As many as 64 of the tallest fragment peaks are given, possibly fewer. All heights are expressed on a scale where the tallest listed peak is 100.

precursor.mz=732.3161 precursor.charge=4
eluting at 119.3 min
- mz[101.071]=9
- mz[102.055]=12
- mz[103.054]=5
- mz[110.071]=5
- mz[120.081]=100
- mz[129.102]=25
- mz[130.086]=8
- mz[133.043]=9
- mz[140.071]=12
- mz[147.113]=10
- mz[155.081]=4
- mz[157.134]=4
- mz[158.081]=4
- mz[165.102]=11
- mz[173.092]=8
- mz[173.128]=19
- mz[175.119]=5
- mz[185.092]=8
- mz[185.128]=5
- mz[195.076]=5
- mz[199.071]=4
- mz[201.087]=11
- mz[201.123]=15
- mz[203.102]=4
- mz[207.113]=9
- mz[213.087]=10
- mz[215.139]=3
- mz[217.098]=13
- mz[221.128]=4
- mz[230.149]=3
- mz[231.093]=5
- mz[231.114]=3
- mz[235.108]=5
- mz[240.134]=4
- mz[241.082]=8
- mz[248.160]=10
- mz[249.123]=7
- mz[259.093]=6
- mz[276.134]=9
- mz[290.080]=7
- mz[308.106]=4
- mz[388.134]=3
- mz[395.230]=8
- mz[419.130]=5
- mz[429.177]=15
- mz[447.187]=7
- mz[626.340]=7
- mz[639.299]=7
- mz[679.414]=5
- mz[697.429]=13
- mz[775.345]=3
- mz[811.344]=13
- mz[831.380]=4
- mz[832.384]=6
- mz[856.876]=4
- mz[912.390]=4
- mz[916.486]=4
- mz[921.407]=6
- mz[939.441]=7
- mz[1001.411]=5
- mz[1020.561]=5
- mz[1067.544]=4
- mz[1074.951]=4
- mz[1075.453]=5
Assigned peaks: 147.113 = y1 | 248.160 = y2 | 395.230 = y3 | 639.299 = y5 | 811.344 = y7 | 939.441 = y8 | 1067.544 = y9 | 856.876 = y14++ | 921.407 = y15++ | 1001.411 = y16++ | 1074.951 = y17++ | 231.093 = b2 | 129.102 = y1-H2O | 130.086 = y1-NH3 | 230.149 = y2-H2O | 912.390 = y15-H2O++ | 213.087 = b2-H2O | 447.187 = b4-H2O | 102.055 = a1 | 203.102 = a2 | 157.134 = int LA-CO | 173.092 = int AE-CO | 173.128 = int SL-CO | 185.128 = int LA | 201.087 = int AE | 201.123 = int SL | 207.113 = int FS-CO | 217.098 = int FS-H2O | 221.128 = int TF-CO | 231.114 = int TF-H2O | 235.108 = int FS | 241.082 = int EE-H2O | 249.123 = int TF | 259.093 = int EE | 290.080 = int C(+57.02)E | 308.106 = int FC(+57.02) | 388.134 = int EEE | 120.081 = immonium F | 133.043 = immonium C(cam) | 1075.453 = y17++ M+1
What it could be:
1. ETFSLAEFC(+57.02)EEEEEEKKGDEDFTK (0.99)
Chemical formula: C125H184N28O51S | Precursor mass error: -1.1 ppm | Share of listed intensity explained: 72% | Backbone bonds with an ion: 12 of 23 | Source protein: Protein FAM114A2 (FAM114A2, Q9NRY5) | Neutral mass: 2925.235 Da | Order not shown by the fragments: E1-T2, F3-E7, G18-D19, E20-D21

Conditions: This sample is of Homo sapiens origin. The sample: strain: HUVEC (primary human umbilical vein endothelial cells); material: endothelial cells; extract: cytoplasmic protein fraction; treatment: untreated control; method: Q Exactive, data-dependent acquisition, label-free. The proteins were cleaved with trypsin. Frag. method: HCD.